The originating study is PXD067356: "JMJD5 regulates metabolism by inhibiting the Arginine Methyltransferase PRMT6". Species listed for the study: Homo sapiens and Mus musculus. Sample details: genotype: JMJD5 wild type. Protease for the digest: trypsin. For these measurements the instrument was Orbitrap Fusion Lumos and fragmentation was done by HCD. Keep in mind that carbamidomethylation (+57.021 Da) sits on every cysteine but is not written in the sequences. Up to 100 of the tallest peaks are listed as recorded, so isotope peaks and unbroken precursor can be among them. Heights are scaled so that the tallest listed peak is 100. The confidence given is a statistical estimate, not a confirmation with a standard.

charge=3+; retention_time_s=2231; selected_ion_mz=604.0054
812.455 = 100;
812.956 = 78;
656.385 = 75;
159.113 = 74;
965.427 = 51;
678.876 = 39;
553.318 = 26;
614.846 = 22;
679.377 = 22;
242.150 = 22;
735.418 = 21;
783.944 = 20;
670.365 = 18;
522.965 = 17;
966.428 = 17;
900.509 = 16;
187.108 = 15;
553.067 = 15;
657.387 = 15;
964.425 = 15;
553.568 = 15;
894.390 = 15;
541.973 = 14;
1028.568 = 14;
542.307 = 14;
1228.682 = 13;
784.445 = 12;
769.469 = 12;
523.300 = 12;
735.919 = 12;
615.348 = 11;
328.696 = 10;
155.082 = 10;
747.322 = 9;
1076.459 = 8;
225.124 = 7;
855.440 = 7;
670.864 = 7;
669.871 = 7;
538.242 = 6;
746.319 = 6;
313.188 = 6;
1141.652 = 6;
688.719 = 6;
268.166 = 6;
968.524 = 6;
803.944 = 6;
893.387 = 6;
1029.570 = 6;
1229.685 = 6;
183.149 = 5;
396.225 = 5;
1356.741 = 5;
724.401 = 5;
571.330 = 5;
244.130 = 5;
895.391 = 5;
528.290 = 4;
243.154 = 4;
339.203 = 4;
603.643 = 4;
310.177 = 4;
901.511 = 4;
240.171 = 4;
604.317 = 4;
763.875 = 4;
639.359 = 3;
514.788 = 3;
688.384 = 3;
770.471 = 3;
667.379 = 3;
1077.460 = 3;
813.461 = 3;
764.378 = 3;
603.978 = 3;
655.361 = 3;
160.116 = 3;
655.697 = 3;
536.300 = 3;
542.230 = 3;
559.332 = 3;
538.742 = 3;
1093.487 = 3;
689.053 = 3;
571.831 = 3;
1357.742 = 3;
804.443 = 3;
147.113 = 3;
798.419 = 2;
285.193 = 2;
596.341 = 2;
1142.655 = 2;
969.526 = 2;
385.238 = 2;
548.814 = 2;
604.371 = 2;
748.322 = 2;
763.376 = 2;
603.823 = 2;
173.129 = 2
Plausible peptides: {"SVGPIQSLQMLPQQRK": "99%"}
Molecular formula: C78H136N24O23S
Monoisotopic mass: 1808.9931 Da
Share of listed intensity explained: 72%
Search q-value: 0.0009
Neutral mass: 1808.994 Da
Cleavage: one end was not made by the enzyme
Interpreted peaks: y1 = 147.113, y4 = 559.332, y5 = 656.385, y5^2+ = 328.696, y6 = 769.469, y6^2+ = 385.238, y7 = 900.509, y8 = 1028.568, y8^2+ = 514.788, y9 = 1141.652, y9^2+ = 571.330, y10 = 1228.682, y10^2+ = 614.846, y11 = 1356.741, y11^2+ = 678.876, y12^2+ = 735.418, y13^2+ = 783.944, y13^3+ = 522.965, y14^2+ = 812.455, y14^3+ = 541.973, b2 = 187.108, b3 = 244.130, y5-NH3 = 639.359, y11-H2O^2+ = 669.871, y11-NH3^2+ = 670.365, y14-NH3^2+ = 803.944, a2 = 159.113, GP internal = 155.082, IQ internal = 242.150, GPI internal = 268.166, PIQ internal = 339.203, GPIQ internal = 396.225, PIQSLQ internal = 667.379, a2 iso1 = 160.116, IQ internal iso1 = 243.154, y13^3+ iso1 = 523.300, y14^3+ iso1 = 542.307, y9^2+ iso1 = 571.831, y10^2+ iso1 = 615.348, y5 iso1 = 657.387, y11-NH3^2+ iso1 = 670.864, y11^2+ iso1 = 679.377, y12^2+ iso1 = 735.919, y6 iso1 = 770.471, y13^2+ iso1 = 784.445, y14-NH3^2+ iso1 = 804.443, y14^2+ iso1 = 812.956, y14^2+ iso2 = 813.461, y7 iso1 = 901.511, y8 iso1 = 1029.570, y9 iso1 = 1142.655, y10 iso1 = 1229.685, y11 iso1 = 1357.742